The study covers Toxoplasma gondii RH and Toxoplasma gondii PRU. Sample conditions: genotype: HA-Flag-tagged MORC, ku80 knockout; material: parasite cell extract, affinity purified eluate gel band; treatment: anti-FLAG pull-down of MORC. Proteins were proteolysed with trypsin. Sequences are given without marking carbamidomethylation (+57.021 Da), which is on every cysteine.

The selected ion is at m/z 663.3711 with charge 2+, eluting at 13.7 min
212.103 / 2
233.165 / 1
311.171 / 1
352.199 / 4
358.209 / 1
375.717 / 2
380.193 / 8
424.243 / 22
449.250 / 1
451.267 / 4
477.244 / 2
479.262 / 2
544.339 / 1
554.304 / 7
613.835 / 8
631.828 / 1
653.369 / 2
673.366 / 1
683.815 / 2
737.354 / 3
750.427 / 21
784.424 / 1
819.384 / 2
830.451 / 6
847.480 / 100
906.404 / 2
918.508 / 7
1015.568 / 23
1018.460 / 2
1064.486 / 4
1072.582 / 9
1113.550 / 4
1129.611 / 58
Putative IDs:
1. VPGGPAPPVGGPPAR: 99%
Precursor error: +1.9 ppm; Share of listed intensity explained: 91%; Bonds covered: 9 of 14; Measured neutral mass: 1324.728 Da
Fragment assignments: 554.304 is y6 | 653.369 is y7 | 750.427 is y8 | 375.717 is y8²⁺ | 847.480 is y9 | 424.243 is y9²⁺ | 918.508 is y10 | 1015.568 is y11 | 1072.582 is y12 | 1129.611 is y13 | 613.835 is y14²⁺ | 311.171 is b4 | 479.262 is b6 | 673.366 is b8 | 830.451 is y9-NH3 | 451.267 is a6 | 212.103 is internal-PGG | 380.193 is internal-PGGPA | 477.244 is internal-PGGPAP